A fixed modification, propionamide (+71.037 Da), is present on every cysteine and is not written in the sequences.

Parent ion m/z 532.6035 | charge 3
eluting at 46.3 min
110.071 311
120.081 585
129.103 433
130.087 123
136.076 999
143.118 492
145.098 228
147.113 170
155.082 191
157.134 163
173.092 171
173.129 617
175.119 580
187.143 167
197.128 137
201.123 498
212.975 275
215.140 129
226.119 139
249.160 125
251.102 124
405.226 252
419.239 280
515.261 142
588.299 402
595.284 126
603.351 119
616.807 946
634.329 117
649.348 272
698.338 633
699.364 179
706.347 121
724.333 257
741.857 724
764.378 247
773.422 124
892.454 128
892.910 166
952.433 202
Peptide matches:
1. LSYGPGEKDMIVMR (99%)
Modifications: none
Theoretical neutral mass: 1594.7847 Da
Intensity explained: 54%
Taxon: Bos taurus
Precursor neutral mass: 1594.789 Da
Assignments: 136.08 is immonium Y | 155.08 is internal GP | 173.13 is a2 | 175.12 is y1 | 201.12 is b2 | 251.10 is internal SY | 405.23 is y3 | 588.30 is y10 2+ | 616.81 is y11 2+ | 649.35 is y5 | 698.34 is y12 2+ | 741.86 is y13 2+ | 764.38 is y6

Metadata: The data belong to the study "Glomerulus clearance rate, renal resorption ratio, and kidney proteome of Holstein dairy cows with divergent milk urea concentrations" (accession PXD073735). Sample species: Bos taurus. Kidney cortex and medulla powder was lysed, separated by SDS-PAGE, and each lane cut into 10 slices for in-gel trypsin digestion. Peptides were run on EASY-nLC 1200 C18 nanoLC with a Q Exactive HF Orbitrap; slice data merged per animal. Experimental condition: strain: German Holstein; material: kidney cortex and medulla; medium: total mixed ration, 15% crude protein. Proteolysis: trypsin. Instrument used: Q Exactive HF.